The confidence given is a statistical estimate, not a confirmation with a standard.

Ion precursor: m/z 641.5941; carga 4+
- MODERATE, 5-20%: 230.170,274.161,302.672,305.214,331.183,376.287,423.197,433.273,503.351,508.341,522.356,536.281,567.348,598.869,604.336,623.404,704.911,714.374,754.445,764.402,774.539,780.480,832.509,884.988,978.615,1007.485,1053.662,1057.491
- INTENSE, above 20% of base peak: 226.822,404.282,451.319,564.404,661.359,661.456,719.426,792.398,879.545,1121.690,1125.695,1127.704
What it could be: {"[+304.2071]-QGGGGMQSMQTPTSHLPIK[+304.2071]": 0.99}
Modified residues: a TMTpro tag on the N-terminus and a TMTpro tag on K19 | Formula: C97[13C]14H185N27[15N]4O33S2 | Error: -2.8 ppm | Intensity explained: 44% | From protein: Protein translocase subunit SecY (secY, Q6MJ32) | Position in protein: 251-269 | Protein's organism: Bdellovibrio bacteriovorus | Measured neutral mass: 2562.347 Da
Annotation:
* 451.32 = y1
* 564.40 = y2
* 661.46 = y3
* 774.54 = y4
* 598.87 = y8 2+
* 433.27 = b1
* 604.34 = b4
* 661.36 = b5
* 792.40 = b6
* 1007.49 = b8
* 704.91 = y10-NH3 2+
* 764.40 = a6
* 423.20 = int. PTSH
* 536.28 = int. PTSHL
* 305.21 = whole tag

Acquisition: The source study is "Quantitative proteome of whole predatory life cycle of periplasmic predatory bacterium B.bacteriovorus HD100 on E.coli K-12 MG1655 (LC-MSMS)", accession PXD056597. The sample originates from Bdellovibrio bacteriovorus HD100. The sample: strain: HD100 and K-12 MG1655; material: cell pellet; genotype: wild type; medium: Ca/HEPES buffer. The digesting enzyme was trypsin. MS used: Orbitrap Fusion Lumos.